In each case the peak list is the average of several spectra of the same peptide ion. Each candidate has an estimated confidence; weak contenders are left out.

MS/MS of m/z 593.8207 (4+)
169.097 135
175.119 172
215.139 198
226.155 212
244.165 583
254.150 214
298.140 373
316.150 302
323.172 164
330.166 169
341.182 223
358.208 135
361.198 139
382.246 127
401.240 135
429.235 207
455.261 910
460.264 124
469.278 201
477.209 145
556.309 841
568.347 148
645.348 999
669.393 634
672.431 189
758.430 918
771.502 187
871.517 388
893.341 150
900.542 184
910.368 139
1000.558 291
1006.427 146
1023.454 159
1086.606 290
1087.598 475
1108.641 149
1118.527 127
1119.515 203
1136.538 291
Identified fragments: 244.165: y2 +PK, 358.208: y3 +N, 455.261: y4 +P, 556.309: y5 +T, 669.393: y6 +I, 1108.641: y11, 910.368: b7, 1023.454: b8 +L, 1136.538: b9 +I, 226.155: y2-H2O, 341.182: y3-NH3, 361.198: b3-H2O, 477.209: b4-NH3, 893.341: b7-NH3, 1006.427: b8-NH3, 1118.527: b9-H2O, 1119.515: b9-NH3, 215.139: internal-IT, 254.150: internal-PGV, 382.246: internal-KPGV, 401.240: internal-SVIT
Ranking:
* QIHDWN(deam)DLIKPGVSVITPNPK, probability 90%
Modified residues: deamidation on N6
Formula: C108H170N28O32
Calculated mass: 2371.2536 Da
Explained intensity: 50%
From protein: Sulfate-binding protein (sbp, P0AG78)
Protein's organism: Escherichia coli

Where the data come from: Taxon: Escherichia coli. Precursor fragmentation: HCD.